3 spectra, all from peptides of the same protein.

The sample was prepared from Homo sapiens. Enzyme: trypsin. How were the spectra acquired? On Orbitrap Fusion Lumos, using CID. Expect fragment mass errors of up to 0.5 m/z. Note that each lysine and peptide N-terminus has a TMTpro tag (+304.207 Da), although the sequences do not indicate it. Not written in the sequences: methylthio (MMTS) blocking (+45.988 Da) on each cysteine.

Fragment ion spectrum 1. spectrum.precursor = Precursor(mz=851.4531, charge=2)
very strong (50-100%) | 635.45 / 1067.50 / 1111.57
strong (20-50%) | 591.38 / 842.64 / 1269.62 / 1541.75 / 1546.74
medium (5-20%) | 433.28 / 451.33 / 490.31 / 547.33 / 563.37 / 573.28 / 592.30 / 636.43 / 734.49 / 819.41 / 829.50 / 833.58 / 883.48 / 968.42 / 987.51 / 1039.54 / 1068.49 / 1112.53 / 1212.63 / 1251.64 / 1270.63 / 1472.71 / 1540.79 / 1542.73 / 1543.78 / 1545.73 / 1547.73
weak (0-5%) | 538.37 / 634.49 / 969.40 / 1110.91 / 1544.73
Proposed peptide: QGTPMCVPSK
Est. probability: 0.99
Other candidates: nothing close
Peak annotations: 433.28 b1 | 451.33 y1 | 490.31 b2 | 538.37 y2 | 547.33 y7-H2O^2+ | 563.37 a3 | 573.28 b3-H2O | 591.38 b3 | 592.30 b3 isotope | 635.45 y3 | 636.43 y3 isotope | 734.49 y4 | 819.41 b5 | 842.64 precursor-H2O^2+ | 883.48 y5 | 968.42 b6 | 969.40 b6 isotope | 1039.54 a7 | 1067.50 b7 | 1068.49 b7 isotope | 1111.57 y7 | 1112.53 y7 isotope | 1212.63 y8 | 1269.62 y9 | 1270.63 y9 isotope

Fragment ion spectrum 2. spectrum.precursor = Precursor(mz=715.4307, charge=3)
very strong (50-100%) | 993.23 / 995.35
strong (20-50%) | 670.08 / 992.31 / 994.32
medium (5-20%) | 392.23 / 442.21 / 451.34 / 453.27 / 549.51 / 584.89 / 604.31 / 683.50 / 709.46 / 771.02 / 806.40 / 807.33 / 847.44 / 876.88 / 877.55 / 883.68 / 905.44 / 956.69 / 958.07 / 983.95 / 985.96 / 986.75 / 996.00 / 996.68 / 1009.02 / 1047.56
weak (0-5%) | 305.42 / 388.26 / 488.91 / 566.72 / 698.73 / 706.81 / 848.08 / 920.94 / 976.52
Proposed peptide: SPDSDVAATLKK
Est. probability: 0.99
Other candidates: nothing close
Peak annotations: 392.23 b1 | 451.34 y1 | 453.27 b6^2+ | 488.91 b7^2+ | 549.51 y4^2+ | 584.89 y5^2+ | 604.31 b3 | 670.08 y7^2+ | 709.46 precursor-H2O^3+ | 771.02 y9^2+ | 806.40 b5 | 807.33 b5 isotope | 847.44 b11^2+ | 876.88 y11^2+ | 883.68 y2 | 905.44 b6 | 976.52 b7 | 996.68 y3 | 1047.56 b8

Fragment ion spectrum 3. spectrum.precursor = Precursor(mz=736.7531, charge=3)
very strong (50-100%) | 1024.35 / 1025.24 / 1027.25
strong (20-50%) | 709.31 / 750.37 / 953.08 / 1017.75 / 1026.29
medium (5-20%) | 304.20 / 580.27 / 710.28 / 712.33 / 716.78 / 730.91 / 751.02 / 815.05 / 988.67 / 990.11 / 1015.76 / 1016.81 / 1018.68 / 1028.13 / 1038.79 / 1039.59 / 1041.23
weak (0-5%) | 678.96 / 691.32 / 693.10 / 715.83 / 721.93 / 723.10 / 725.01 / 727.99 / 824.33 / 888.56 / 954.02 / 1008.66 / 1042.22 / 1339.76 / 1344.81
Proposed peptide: KNTKDEFEER
Est. probability: 0.99
Other candidates: nothing close
Peak annotations: 304.20 y2 | 580.27 y4 | 691.32 y5-H2O | 693.10 b4^2+ | 709.31 y5 | 710.28 y5 isotope | 730.91 precursor-H2O^3+ | 750.37 b5^2+ | 815.05 b6^2+ | 824.33 y6 | 888.56 b7^2+ | 953.08 b8^2+ | 1008.66 b9-H2O^2+ | 1017.75 b9^2+ | 1339.76 y8-H2O

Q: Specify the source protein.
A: Eukaryotic translation initiation factor 5B (EIF5B, O60841).

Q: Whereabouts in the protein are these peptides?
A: SPDSDVAATLKK (767-778), KNTKDEFEER (781-790), QGTPMCVPSK (1121-1130).

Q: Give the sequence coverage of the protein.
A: Coverage by residue: 32 of 1220 (3%).